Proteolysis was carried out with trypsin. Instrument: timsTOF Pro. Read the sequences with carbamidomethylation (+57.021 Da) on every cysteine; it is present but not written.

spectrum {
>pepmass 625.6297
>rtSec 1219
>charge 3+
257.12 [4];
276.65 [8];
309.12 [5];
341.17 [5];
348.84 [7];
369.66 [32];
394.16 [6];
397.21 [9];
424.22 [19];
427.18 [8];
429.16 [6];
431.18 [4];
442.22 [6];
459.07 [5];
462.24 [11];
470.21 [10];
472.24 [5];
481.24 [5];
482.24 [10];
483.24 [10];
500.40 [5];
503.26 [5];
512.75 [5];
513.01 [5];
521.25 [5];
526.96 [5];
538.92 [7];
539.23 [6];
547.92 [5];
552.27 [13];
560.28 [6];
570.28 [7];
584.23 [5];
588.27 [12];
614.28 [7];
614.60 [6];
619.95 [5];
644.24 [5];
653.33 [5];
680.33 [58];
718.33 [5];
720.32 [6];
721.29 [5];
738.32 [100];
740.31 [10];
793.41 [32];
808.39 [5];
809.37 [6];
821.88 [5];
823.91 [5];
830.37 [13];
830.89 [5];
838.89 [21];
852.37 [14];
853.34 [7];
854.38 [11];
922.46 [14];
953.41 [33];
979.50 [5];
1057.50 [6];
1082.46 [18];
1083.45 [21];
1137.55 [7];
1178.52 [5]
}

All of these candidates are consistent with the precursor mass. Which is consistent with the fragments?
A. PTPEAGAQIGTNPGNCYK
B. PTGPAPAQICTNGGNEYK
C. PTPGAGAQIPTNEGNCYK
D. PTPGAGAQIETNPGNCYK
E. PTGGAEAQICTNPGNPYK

D. The b and y ion matches total 8 for A, 2 for B, 8 for C, 14 for D and 1 for E.

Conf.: almost certain, 99%
What each peak is: y6+ at 738.32; b8+ at 680.33; y8+ at 953.41; y6++ at 369.66; b9+ at 793.41; y16++ at 838.89; b5+ at 424.22; y9+ at 1082.46; b10+ at 922.46; y7+ at 852.37; b7+ at 552.27; y16-NH3++ at 830.37; y3+ at 470.21; b12+ at 1137.55; PGNC internal at 429.16; y6-NH3+ at 721.29; QIET internal at 472.24; y10-NH3+ at 1178.52; b6+ at 481.24; p-NH3+++ at 619.95; GAQ internal at 257.12